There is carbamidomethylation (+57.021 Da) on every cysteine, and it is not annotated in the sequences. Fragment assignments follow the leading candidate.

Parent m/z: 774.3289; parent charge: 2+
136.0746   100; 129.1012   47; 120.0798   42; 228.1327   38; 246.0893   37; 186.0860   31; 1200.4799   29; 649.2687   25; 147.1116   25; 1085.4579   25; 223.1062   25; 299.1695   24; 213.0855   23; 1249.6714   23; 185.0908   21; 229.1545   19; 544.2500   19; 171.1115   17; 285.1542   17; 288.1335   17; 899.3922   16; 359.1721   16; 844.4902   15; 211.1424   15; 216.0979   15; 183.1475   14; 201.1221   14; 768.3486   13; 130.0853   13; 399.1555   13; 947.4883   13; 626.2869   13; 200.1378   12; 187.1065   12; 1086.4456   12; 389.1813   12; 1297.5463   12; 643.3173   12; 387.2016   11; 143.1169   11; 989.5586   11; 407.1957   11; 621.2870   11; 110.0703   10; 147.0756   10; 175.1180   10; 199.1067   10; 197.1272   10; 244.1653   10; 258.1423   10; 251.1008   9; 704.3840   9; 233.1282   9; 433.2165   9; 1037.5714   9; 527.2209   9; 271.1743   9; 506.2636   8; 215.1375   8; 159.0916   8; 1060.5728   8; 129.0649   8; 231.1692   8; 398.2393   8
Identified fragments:
ion	m/z
Imm-Y	136.0746
y1-H2O	129.1012
Imm-F	120.0798
y10	1200.4799
y11²⁺	649.2687
y1	147.1116
y9	1085.4579
a2	223.1062
y7	899.3922
y6	768.3486
y1-NH3	130.0853
y3-H2O	389.1813
y11	1297.5463
y3	407.1957
y5	621.2870
y2-H2O	258.1423
b2	251.1008
y4	506.2636
Possible sequences:
1) YSPDGEMFDVMEK - 90%
Calculated mass: 1546.6320 Da
Bond coverage: 9 of 12
Neutral mass: 1546.643 Da
Specificity: one end was not made by the enzyme

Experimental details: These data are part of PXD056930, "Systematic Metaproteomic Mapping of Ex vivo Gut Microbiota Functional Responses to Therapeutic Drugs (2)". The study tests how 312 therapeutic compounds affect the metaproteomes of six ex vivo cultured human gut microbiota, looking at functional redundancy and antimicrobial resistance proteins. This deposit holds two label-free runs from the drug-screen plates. Conditions of this sample: organism: human gut metagenome; material: feces (ex vivo cultured gut microbiota). Peptides were generated by digestion with trypsin. MS2 spectra: HCD, acquired on Orbitrap Exploris 480.